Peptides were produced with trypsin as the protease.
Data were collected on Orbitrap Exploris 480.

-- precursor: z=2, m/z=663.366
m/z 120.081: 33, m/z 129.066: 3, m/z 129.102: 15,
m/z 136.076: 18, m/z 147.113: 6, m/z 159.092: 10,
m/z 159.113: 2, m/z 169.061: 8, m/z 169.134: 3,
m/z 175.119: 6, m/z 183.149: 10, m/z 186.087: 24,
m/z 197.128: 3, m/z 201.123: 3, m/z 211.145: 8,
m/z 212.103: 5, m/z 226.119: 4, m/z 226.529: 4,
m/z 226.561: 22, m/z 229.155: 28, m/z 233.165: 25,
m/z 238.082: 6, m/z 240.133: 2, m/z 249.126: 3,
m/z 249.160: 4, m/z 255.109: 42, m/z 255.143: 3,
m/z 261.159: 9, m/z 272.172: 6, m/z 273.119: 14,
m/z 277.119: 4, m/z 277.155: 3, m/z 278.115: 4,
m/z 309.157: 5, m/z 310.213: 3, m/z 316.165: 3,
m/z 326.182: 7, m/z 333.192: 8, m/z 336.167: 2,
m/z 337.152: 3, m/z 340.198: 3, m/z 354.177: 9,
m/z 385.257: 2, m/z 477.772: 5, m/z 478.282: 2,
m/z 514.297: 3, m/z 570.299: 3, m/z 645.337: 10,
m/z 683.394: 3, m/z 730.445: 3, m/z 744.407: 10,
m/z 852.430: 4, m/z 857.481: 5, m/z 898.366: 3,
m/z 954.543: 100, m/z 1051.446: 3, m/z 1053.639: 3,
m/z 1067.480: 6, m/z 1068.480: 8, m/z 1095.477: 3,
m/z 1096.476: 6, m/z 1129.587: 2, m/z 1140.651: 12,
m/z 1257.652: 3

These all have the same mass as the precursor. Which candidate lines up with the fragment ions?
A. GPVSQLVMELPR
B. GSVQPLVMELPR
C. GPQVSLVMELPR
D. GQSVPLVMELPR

Chosen: D (GQSVPLVMELPR). Count the b and y ions that match: 7 for A, 9 for B, 7 for C and 12 for D.

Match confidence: very strong
Peak assignments: 175.119 y1, 272.172 y2, 385.257 y3, 514.297 y4, 645.337 y5, 744.407 y6, 857.481 y7, 954.543 y8, 477.772 y8^2, 1140.651 y10, 186.087 b2, 273.119 b3, 255.143 y2-NH3, 169.061 b2-NH3, 255.109 b3-H2O, 354.177 b4-H2O, 169.134 internal-VP-CO, 183.149 internal-PL-CO, 197.128 internal-VP, 211.145 internal-PL, 310.213 internal-VPL, 570.299 internal-PLVME